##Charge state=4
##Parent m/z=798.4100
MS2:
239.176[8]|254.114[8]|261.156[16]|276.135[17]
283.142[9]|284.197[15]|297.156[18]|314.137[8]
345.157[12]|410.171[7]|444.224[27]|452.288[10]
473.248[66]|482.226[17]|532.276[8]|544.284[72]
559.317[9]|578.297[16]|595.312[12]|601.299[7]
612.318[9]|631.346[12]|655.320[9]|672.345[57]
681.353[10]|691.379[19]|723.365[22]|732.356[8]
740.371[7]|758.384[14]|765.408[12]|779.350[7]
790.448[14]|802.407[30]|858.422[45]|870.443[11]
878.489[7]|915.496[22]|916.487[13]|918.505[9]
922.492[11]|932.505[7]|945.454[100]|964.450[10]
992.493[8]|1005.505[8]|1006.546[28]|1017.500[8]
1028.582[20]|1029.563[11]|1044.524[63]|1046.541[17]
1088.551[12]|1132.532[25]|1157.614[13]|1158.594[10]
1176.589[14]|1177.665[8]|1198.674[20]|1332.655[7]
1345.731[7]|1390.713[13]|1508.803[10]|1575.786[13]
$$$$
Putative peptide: IAVPAPTDIQFFDISPSSFIVSWQAPNSR
Match confidence: high
Next best: n/a
Formula: C148H220N36O43 | Error: -0.8 ppm | Intensity explained: 54% | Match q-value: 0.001
What each peak is:
473.248	y4
544.284	y5
672.345	y6
858.422	y7
945.454	y8
1044.524	y9
1157.614	y10
1575.786	y14
284.197	b3
452.288	b5
765.408	b8
878.489	b9
1006.546	b10
655.320	y6-NH3
276.135	internal QF
283.142	internal APN
297.156	internal QAP
314.137	internal PTD
410.171	internal FFD
482.226	internal PAPTD
532.276	internal PSSFI
595.312	internal PAPTDI
631.346	internal PSSFIV

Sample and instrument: This one is from Danio rerio. The sample: material: regenerating mandible tissue. The digestion used trypsin. Tandem mass spectra were obtained on Q Exactive HF. The peak lists were processed by MaxQuant, which moves fragments of known charge to their 1+ m/z.